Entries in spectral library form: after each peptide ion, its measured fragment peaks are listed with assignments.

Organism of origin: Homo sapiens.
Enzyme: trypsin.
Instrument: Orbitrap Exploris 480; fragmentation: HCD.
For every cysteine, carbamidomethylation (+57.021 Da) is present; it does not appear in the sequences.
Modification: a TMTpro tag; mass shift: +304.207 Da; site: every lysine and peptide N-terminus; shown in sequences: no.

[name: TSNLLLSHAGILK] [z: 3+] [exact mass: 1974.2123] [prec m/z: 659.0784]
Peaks
- {110.071, 100} = immonium H
- {120.081, 6}
- {136.076, 5}
- {181.097, 9}
- {181.108, 5} = internal HA-CO
- {197.103, 9} = internal SH-CO
- {199.108, 5}
- {209.103, 10} = internal HA
- {225.098, 11} = internal SH
- {230.170, 19}
- {266.124, 4} = internal HAG
- {296.135, 5} = internal SHA
- {305.214, 10} = cleaved tag
- {360.714, 8}
- {388.288, 4}
- {406.262, 6} = b1
- {417.256, 8}
- {451.320, 43} = y1
- {466.241, 4}
- {471.806, 4} = y6++
- {548.373, 5}
- {564.404, 34} = y2
- {571.845, 4}
- {576.838, 7} = b8-H2O++
- {585.843, 5} = b8++
- {607.336, 46} = b3
- {621.362, 6} = b9++
- {649.873, 13} = b10++
- {677.487, 7} = y3
- {692.425, 15} = a4
- {719.418, 4}
- {720.421, 67} = b4
- {734.509, 34} = y4
- {805.551, 21} = y5
- {833.505, 49} = b5
- {942.606, 6} = y6
- {946.589, 22} = b6
- {1015.612, 15} = b7-H2O
- {1029.637, 6} = y7
- {1033.621, 20} = b7
P(correct): 99%

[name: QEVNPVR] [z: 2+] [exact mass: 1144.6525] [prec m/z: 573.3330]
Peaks
- {110.061, 4}
- {110.071, 30}
- {110.172, 4}
- {112.087, 4} = immonium R-NH3
- {136.062, 6}
- {158.092, 7} = y1-NH3
- {169.133, 10}
- {175.119, 51} = y1
- {197.128, 8}
- {230.170, 9}
- {257.161, 5} = y2-NH3
- {274.187, 7} = y2
- {305.214, 5} = cleaved tag
- {331.195, 4}
- {344.690, 4}
- {354.213, 23} = y3-NH3
- {371.240, 15} = y3
- {433.272, 11} = b1
- {468.255, 13} = y4-NH3
- {468.278, 10}
- {485.283, 6} = y4
- {562.315, 23} = b2
- {584.351, 19} = y5
- {633.389, 4} = a3
- {661.383, 14} = b3
- {713.393, 6} = y6
- {775.426, 32} = b4
- {782.389, 4}
- {783.393, 5}
- {898.475, 4}
- {916.496, 11}
- {971.507, 10}
- {972.512, 12}
- {973.516, 23}
- {988.534, 56}
- {989.537, 70}
- {990.541, 100}
- {1016.530, 4}
- {1017.531, 5}
- {1019.539, 7}
P(correct): 99%